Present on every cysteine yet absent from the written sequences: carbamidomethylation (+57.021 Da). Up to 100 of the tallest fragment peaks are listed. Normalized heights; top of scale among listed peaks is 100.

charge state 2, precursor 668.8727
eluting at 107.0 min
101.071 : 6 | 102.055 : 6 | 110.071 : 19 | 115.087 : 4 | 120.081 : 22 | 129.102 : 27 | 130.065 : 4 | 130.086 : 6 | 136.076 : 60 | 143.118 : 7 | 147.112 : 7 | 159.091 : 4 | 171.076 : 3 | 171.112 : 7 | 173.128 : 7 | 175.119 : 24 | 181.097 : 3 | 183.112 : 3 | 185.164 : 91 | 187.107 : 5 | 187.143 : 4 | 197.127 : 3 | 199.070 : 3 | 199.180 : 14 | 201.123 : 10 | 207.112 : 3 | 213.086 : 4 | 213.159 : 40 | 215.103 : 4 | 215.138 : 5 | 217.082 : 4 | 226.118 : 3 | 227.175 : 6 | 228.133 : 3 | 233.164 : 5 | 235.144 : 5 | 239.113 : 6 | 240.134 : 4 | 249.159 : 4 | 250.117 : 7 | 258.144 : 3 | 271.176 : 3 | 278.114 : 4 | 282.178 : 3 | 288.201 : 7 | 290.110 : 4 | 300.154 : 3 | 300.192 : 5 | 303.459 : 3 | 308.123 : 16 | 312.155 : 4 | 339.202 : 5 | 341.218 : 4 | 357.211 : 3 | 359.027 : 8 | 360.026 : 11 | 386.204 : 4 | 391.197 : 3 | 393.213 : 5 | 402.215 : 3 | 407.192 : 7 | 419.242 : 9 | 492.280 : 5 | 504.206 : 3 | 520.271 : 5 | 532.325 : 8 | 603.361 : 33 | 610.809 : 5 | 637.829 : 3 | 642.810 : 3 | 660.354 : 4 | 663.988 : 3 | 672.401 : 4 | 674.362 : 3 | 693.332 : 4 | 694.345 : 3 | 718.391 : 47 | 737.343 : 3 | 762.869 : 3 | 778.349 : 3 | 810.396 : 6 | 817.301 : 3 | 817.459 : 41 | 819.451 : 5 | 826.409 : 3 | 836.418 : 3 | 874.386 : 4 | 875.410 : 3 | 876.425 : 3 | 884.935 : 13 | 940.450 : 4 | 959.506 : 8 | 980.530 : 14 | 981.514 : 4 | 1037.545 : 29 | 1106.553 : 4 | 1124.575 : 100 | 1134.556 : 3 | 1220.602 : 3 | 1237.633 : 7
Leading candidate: VLSGYVDAIMIR
Confidence in the match: highly likely
PTMs: none; Calculated monoisotopic mass: 1335.7221 Da; Mass error: +6.6 ppm; Matched intensity: 63%; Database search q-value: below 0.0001; Source protein: Ornithine carbamoyltransferase, catabolic (arcB, A0ABM5LUQ2); Position in protein: 101-112; Organism: Bacillus atrophaeus; Measured neutral mass: 1335.731 Da; Stretches of unproven order: V1-L2
Ion assignments:
ion	m/z
y10+	1124.58
a2+	185.16
immonium Y	136.08
y6+	718.39
y7+	817.46
b2+	213.16
y5+	603.36
y9+	1037.55
y1+	175.12
int(SGY)	308.12
y8+	980.53
int(LS)	201.12
y3+	419.24
y4+	532.33
int(SGYV)	407.19
y2+	288.20
int(LS-CO)	173.13
int(VD-CO)	187.11
b5+	520.27
a5+	492.28
b3+	300.19
b4-H2O+	339.20
y11-NH3++	610.81
int(LSG-H2O)	240.13
precursor-NH3++	660.35
int(VD)	215.10
y10-H2O+	1106.55
b3-H2O+	282.18
y3-NH3+	402.22
b4+	357.21
int(DAI)	300.15
int(LS-H2O)	183.11
y2-NH3+	271.18
int(LSG)	258.14

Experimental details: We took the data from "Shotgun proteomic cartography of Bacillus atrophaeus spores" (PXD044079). The biological material was derived from Bacillus atrophaeus ATCC 9372. Experimental condition: strain: ATCC 9372; material: spores; extract: SDS-PAGE single band, trypsin digest. Protease for the digest: trypsin. MS/MS acquired on Q Exactive HF.